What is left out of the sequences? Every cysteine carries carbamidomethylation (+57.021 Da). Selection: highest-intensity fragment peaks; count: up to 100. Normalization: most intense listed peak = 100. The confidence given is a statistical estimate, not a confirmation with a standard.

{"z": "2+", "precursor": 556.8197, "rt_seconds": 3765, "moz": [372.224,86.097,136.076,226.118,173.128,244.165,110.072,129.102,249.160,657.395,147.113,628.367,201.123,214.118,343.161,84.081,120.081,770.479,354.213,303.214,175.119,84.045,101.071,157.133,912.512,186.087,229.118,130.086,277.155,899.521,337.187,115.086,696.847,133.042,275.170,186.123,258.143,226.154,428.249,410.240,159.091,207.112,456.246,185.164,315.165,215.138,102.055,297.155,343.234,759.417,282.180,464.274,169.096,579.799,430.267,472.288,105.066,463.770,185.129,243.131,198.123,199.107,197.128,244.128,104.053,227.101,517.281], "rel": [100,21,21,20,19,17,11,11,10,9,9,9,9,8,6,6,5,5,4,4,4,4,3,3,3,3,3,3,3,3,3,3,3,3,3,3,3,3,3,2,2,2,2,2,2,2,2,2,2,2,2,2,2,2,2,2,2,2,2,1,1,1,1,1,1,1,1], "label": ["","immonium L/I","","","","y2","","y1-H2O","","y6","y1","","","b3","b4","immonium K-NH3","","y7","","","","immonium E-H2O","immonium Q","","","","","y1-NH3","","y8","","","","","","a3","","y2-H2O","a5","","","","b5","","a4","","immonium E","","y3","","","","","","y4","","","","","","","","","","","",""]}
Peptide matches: {"GGVEIVQSVPK": "99%"}
Modifications: none
Molecular formula: C49H85N13O16
Theoretical neutral mass: 1111.6237 Da
Explained intensity: 30%
Cleavages seen: 7 of 10
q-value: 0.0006
Protein: Luciferin 4-monooxygenase (NEMVEDRAFT_v1g234286, A7RP51)
Protein positions: 499-509
Taxon: Nematostella vectensis

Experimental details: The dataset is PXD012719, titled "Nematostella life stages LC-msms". The sample was obtained from Nematostella vectensis. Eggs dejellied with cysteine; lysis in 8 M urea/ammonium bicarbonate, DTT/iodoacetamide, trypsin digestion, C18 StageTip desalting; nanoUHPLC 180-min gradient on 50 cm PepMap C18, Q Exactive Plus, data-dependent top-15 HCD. Protease: trypsin. Dissociation method: HCD.